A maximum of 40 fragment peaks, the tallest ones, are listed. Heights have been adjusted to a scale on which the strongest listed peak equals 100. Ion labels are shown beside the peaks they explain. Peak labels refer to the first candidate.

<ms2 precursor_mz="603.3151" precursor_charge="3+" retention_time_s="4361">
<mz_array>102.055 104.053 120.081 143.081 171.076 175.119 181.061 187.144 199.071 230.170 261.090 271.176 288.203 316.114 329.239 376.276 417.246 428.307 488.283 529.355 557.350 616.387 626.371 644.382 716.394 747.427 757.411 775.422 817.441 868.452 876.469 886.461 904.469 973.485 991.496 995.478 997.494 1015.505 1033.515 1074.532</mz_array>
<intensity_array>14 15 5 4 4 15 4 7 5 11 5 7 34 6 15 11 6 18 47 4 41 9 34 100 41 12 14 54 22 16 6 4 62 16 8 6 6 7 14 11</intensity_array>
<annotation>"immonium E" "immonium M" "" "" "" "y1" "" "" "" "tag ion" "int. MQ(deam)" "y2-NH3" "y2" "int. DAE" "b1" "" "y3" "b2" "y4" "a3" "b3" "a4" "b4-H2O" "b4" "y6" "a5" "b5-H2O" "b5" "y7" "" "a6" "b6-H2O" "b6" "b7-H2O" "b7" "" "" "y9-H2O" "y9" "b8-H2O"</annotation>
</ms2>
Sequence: (tmt)-VVESMQ(deam)STLDAEIR
How sure: confident, 99%
Close rivals: none
Modifications: a TMT 6/10/11-plex tag on the N-terminus and deamidation on Q6; Elemental formula: C73[13C]4H131N18[15N]O28S; Error: -0.1 ppm; Explained intensity: 91%; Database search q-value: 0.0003; Observed mass: 1806.923 Da; Order not shown by the fragments: L9-D10

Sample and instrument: Origin (species): Mus musculus. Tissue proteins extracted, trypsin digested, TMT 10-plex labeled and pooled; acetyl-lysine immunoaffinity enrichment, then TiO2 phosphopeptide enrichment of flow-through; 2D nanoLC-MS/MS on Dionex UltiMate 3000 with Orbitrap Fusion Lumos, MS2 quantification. Conditions of this sample: strain: C57BL/6J; material: quadriceps muscle; extract: TiO2 phosphopeptide enrichment (acetyl-lysine flow-through); sex: male; mixed groups: young, aged, aged + Corylin, pooled reference. Protease used: trypsin. MS instrument: Orbitrap Fusion Lumos.